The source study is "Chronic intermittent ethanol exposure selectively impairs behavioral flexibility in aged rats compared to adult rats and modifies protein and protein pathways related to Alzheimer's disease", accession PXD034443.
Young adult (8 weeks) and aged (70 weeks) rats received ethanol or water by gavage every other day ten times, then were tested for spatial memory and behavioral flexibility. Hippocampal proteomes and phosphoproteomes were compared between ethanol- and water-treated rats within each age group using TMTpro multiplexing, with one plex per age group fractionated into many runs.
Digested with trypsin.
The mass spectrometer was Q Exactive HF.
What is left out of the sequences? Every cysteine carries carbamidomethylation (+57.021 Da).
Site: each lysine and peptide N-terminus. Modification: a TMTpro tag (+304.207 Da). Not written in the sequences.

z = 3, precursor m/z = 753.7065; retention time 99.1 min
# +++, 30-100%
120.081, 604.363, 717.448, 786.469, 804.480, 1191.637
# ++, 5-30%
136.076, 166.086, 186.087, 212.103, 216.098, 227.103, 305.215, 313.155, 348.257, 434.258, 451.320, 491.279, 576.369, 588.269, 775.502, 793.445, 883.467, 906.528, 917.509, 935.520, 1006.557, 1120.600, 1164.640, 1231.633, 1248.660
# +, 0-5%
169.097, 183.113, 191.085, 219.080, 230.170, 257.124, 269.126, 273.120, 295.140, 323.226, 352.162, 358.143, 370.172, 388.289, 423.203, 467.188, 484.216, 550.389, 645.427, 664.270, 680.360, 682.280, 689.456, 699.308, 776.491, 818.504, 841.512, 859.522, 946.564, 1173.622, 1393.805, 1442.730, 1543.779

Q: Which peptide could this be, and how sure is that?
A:
1. EGLLSMANAGPNTNGSQFF, probability 99%

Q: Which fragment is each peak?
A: 120.081 [imm(F)]; 166.086 [y1]; 186.087 [AN internal]; 191.085 [SM-CO internal]; 212.103 [PN internal]; 216.098 [NT internal]; 219.080 [SM internal]; 257.124 [ANA internal]; 269.126 [GPN internal]; 273.120 [TNG internal]; 305.215 [tag ion]; 313.155 [y2]; 370.172 [GPNT internal]; 423.203 [y3-H2O]; 434.258 [b1]; 484.216 [PNTNG internal]; 491.279 [b2]; 576.369 [a3]; 604.363 [b3]; 682.280 [y6-NH3]; 689.456 [a4]; 699.308 [y6]; 717.448 [b4]; 786.469 [b5-H2O]; 804.480 [b5]; 917.509 [b6-H2O]; 935.520 [b6]; 1006.557 [b7]; 1120.600 [b8]; 1173.622 [b9-H2O]; 1191.637 [b9]; 1231.633 [b10-NH3]; 1248.660 [b10]; 1442.730 [b12-NH3]; 1543.779 [b13-NH3]